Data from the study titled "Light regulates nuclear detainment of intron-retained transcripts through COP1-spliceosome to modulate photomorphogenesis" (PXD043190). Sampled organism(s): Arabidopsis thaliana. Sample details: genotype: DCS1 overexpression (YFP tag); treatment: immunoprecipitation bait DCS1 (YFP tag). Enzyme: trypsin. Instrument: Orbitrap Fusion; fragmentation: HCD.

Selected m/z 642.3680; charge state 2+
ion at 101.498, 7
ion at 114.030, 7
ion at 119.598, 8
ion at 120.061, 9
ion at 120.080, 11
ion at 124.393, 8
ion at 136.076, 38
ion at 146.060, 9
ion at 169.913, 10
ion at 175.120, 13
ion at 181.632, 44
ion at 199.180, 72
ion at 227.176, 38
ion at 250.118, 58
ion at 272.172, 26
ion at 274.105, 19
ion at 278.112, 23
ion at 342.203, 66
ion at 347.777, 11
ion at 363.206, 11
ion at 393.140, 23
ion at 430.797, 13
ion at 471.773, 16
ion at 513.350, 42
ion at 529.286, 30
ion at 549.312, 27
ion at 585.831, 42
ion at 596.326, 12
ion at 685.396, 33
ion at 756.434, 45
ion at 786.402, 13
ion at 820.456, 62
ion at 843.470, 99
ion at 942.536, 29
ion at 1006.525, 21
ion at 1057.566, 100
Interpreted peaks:
* 175.120 = y1 +R
* 272.172 = y2 +P
* 513.350 = y4 +KI
* 685.396 = y6 +GD
* 756.434 = y7 +A
* 843.470 = y8 +S
* 942.536 = y9 +V
* 471.773 = y9++
* 1057.566 = y10 +D
* 529.286 = y10++
* 585.831 = y11++ +I
* 227.176 = b2 +II
* 342.203 = b3 +D
* 199.180 = a2
Match: IIDVSAGDKIPR [confident]
Molecular formula: C56H98N16O18
Calculated monoisotopic mass: 1282.7245 Da
Observed mass: 1282.721 Da